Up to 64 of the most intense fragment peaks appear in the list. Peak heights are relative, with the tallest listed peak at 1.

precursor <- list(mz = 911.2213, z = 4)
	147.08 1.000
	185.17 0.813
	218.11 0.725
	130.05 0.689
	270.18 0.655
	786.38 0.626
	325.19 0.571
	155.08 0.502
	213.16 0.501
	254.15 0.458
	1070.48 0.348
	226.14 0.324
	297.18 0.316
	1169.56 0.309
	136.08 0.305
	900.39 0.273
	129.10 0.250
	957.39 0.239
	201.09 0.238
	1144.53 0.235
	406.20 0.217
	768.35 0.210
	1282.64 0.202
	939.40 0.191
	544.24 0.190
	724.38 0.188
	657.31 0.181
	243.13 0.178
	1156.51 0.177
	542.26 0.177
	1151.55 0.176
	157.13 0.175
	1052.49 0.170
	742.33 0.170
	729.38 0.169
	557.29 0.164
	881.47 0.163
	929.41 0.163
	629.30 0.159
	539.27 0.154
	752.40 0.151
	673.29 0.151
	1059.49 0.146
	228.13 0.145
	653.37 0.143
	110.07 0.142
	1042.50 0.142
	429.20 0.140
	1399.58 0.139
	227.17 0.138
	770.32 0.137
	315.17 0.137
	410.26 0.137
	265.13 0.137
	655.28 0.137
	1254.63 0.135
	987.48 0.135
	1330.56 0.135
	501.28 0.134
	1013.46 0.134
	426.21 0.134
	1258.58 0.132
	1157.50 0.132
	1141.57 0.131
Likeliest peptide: VLGLNEDGFSHISTGGGASLEYLEGKELPGVAILAQ (prob. 0.60) or another sequence or form (prob. 0.40)
Observed mass: 3640.856 Da
Annotation: 147.08 is y1 | 185.17 is a2 | 218.11 is y2 | 130.05 is y1-NH3 | 270.18 is b3 | 325.19 is int PGVA | 213.16 is b2 | 254.15 is int PGV | 1169.56 is b11 | 136.08 is imm. Y | 201.09 is y2-NH3 | 406.20 is int LEY | 1282.64 is b12 | 1151.55 is b11-H2O | 228.13 is int GVA | 110.07 is imm. H | 1141.57 is a11

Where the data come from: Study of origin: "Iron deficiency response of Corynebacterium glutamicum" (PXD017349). The sample was sourced from Corynebacterium glutamicum ATCC 13032. The sample: strain: ATCC 13032; genotype: wild type; material: cells; medium: glucose minimal medium; time: late exponential phase; treatment: regular iron; dose: 36 µM iron. The protease used was trypsin. What were the spectra measured on? TripleTOF 6600.